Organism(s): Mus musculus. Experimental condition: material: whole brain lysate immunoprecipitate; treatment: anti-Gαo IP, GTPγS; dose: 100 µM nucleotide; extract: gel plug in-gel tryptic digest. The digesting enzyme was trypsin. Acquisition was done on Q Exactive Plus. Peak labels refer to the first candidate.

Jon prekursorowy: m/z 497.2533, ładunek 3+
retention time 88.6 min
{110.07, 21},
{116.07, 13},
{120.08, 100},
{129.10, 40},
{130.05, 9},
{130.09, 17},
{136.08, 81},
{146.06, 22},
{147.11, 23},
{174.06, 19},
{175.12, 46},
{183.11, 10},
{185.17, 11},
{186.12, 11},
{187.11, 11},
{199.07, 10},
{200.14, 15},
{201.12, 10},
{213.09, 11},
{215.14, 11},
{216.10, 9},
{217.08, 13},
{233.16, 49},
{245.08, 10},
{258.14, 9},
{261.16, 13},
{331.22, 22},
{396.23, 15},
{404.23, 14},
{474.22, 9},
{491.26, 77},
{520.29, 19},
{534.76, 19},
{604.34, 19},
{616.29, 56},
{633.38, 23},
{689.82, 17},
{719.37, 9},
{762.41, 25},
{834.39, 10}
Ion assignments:
175.12 → y1
404.23 → y3
491.26 → y4
604.34 → y5
719.37 → y6
834.39 → y7
396.23 → b4-H2O
200.14 → a2
Candidate: QVSVLEDDLSQTR (prob. 99%)
Chemical formula: C61H104N18O25
Error: -2.6 ppm
Cleavages seen: 6 of 12
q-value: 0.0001
Source protein: Nuclear distribution protein nudE-like 1 (Ndel1, Q9ERR1)
Order not fixed by the main ion series: Q1-E6, Q11-T12